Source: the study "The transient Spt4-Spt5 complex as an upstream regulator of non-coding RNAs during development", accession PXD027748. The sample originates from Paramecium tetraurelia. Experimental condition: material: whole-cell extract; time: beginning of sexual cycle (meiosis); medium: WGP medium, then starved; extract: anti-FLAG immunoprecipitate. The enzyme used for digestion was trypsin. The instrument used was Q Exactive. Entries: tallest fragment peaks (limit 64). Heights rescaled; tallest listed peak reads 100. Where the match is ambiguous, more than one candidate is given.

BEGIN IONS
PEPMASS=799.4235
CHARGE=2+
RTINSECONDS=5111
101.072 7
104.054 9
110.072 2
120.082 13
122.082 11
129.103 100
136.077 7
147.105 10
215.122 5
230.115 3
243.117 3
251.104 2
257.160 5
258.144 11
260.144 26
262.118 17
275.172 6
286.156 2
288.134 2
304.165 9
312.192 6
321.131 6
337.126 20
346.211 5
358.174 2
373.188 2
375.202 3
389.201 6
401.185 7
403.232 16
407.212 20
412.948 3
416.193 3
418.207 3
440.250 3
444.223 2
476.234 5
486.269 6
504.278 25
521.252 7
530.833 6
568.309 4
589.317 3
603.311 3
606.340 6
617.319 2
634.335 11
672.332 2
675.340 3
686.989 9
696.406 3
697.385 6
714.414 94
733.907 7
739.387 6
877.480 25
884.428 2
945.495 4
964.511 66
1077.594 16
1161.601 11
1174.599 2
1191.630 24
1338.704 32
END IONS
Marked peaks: 101.072 Q immonium, 104.054 M immonium, 120.082 F immonium, 129.103 y1-H2O, 136.077 Y immonium, 230.115 internal TGA, 243.117 b2-NH3, 251.104 internal SY, 257.160 y2-H2O, 258.144 y2-NH3, 260.144 b2, 262.118 internal FN, 275.172 y2, 312.192 internal PLT, 346.211 y3, 358.174 internal TGAQ, 375.202 internal FNI, 389.201 b3-H2O, 403.232 y4, 407.212 b3, 440.250 internal PLTGA, 486.269 y5-H2O, 504.278 y5, 521.252 b4, 568.309 internal PLTGAQ, 589.317 b10-H2O^2+, 606.340 a5, 617.319 b5-NH3, 634.335 b5, 696.406 y7-H2O, 697.385 y7-NH3, 714.414 y7, 733.907 y13^2+, 877.480 y8, 884.428 b7, 964.511 y9, 1077.594 y10, 1174.599 y11-NH3, 1191.630 y11, 1338.704 y12
Top candidate: MKFNISYPLTGAQK, probability 99%
Modifications: none | Monoisotopic mass: 1596.8334 Da | Precursor mass error: -0.6 ppm | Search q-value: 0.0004 | Neutral mass: 1596.832 Da